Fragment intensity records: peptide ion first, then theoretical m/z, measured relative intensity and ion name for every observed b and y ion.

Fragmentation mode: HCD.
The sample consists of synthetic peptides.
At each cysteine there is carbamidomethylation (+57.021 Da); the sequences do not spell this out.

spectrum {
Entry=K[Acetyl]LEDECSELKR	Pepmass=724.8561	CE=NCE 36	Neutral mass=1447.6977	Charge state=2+
| m/z (Th) | RelativeIntensity | annotation |
| :--- | :--- | :--- |
| 175.119 | 380 | y1 |
| 284.197 | 250 | b2 |
| 303.214 | 90 | y2 |
| 413.239 | 140 | b3 |
| 416.298 | 140 | y3 |
| 528.266 | 30 | b4 |
| 545.341 | 30 | y4 |
| 583.261 | 30 | y9^2 |
| 632.373 | 130 | y5 |
| 792.403 | 330 | y6 |
| 921.446 | 430 | y7 |
| 1036.473 | 539 | y8 |
| 1165.515 | 999 | y9 |
| 1278.599 | 310 | y10 |
}

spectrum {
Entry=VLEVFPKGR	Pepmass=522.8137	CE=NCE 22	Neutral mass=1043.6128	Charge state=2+
| m/z (Th) | RelativeIntensity | annotation |
| :--- | :--- | :--- |
| 175.119 | 20 | y1 |
| 213.160 | 689 | b2 |
| 232.140 | 40 | y2 |
| 302.682 | 30 | y5^2 |
| 342.202 | 549 | b3 |
| 352.216 | 160 | y6^2 |
| 360.235 | 20 | y3 |
| 416.737 | 999 | y7^2 |
| 441.271 | 290 | b4 |
| 457.288 | 679 | y4 |
| 473.279 | 689 | y8^2 |
| 588.339 | 140 | b5 |
| 604.357 | 849 | y5 |
| 703.425 | 589 | y6 |
| 832.468 | 929 | y7 |
| 945.552 | 40 | y8 |
}

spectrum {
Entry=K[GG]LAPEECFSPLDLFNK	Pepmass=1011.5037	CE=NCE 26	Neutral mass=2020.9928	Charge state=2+
| m/z (Th) | RelativeIntensity | annotation |
| :--- | :--- | :--- |
| 147.113 | 60 | y1 |
| 261.156 | 100 | y2 |
| 356.229 | 260 | b2 |
| 408.224 | 110 | y3 |
| 427.266 | 999 | b3 |
| 521.308 | 110 | y4 |
| 636.335 | 40 | y5 |
| 653.362 | 50 | b5 |
| 751.353 | 70 | b12^2 |
| 782.404 | 50 | b6 |
| 798.374 | 150 | y13^2 |
| 807.895 | 50 | b13^2 |
| 833.893 | 390 | y14^2 |
| 846.472 | 220 | y7 |
| 933.504 | 130 | y8 |
| 1089.503 | 80 | b8 |
| 1176.535 | 150 | b9 |
| 1240.603 | 100 | y10 |
| 1369.646 | 70 | y11 |
| 1501.699 | 70 | b12 |
| 1595.741 | 999 | y13 |
| 1666.778 | 310 | y14 |
| 1761.852 | 50 | b14 |
}

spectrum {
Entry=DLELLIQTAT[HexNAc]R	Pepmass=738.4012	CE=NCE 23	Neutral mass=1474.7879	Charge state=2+
| m/z (Th) | RelativeIntensity | annotation |
| :--- | :--- | :--- |
| 175.119 | 80 | y1 |
| 229.118 | 430 | b2 |
| 358.161 | 939 | b3 |
| 471.245 | 929 | b4 |
| 479.246 | 70 | y2 |
| 550.283 | 120 | y3 |
| 584.329 | 999 | b5 |
| 651.331 | 210 | y4 |
| 697.413 | 410 | b6 |
| 779.389 | 480 | y5 |
| 825.472 | 70 | b7 |
| 892.473 | 629 | y6 |
| 926.519 | 100 | b8 |
| 997.556 | 20 | b9 |
| 1005.557 | 370 | y7 |
| 1118.642 | 130 | y8 |
| 1247.684 | 80 | y9 |
}

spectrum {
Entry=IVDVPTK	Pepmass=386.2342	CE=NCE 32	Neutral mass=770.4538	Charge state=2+
| m/z (Th) | RelativeIntensity | annotation |
| :--- | :--- | :--- |
| 147.113 | 150 | y1 |
| 213.160 | 110 | b2 |
| 248.160 | 120 | y2 |
| 328.187 | 30 | b3 |
| 345.213 | 999 | y3 |
| 444.282 | 200 | y4 |
| 559.309 | 200 | y5 |
| 658.377 | 160 | y6 |
}

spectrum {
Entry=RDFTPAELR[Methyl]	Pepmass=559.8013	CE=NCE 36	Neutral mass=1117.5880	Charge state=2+
| m/z (Th) | RelativeIntensity | annotation |
| :--- | :--- | :--- |
| 189.135 | 919 | y1 |
| 272.135 | 280 | b2 |
| 300.179 | 40 | y5^2 |
| 302.219 | 529 | y2 |
| 309.156 | 50 | b5^2 |
| 344.674 | 20 | b6^2 |
| 409.196 | 10 | b7^2 |
| 419.204 | 40 | b3 |
| 431.261 | 20 | y3 |
| 502.298 | 20 | y4 |
| 520.251 | 200 | b4 |
| 599.351 | 400 | y5 |
| 688.341 | 220 | b6 |
| 700.399 | 140 | y6 |
| 817.384 | 999 | b7 |
| 847.467 | 380 | y7 |
| 930.468 | 200 | b8 |
| 962.494 | 260 | y8 |
}

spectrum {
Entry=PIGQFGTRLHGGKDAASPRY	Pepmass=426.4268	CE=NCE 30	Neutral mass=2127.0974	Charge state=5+
| m/z (Th) | RelativeIntensity | annotation |
| :--- | :--- | :--- |
| 182.081 | 30 | y1 |
| 211.144 | 150 | b2 |
| 218.121 | 180 | y3^2 |
| 261.637 | 50 | y4^2 |
| 268.166 | 80 | b3 |
| 338.182 | 80 | y2 |
| 369.873 | 40 | b10^3 |
| 396.224 | 170 | b4 |
| 429.235 | 50 | b8^2 |
| 435.235 | 999 | y3 |
| 450.586 | 20 | b13^3 |
| 454.235 | 40 | y8^2 |
| 482.746 | 20 | y9^2 |
| 485.777 | 30 | b9^2 |
| 488.928 | 50 | b14^3 |
| 510.271 | 70 | y14^3 |
| 511.257 | 90 | y10^2 |
| 512.607 | 60 | b15^3 |
| 522.267 | 609 | y4 |
| 529.278 | 280 | y15^3 |
| 536.286 | 20 | b16^3 |
| 554.307 | 20 | b10^2 |
| 578.301 | 220 | y16^3 |
| 579.786 | 20 | y11^2 |
| 582.817 | 10 | b11^2 |
| 593.304 | 220 | y5 |
| 611.328 | 20 | b12^2 |
| 620.987 | 10 | y17^3 |
| 636.328 | 20 | y12^2 |
| 639.994 | 160 | y18^3 |
| 664.341 | 160 | y6 |
| 779.368 | 130 | y7 |
| 793.413 | 30 | y15^2 |
| 866.948 | 40 | y16^2 |
| 1021.506 | 10 | y10 |
}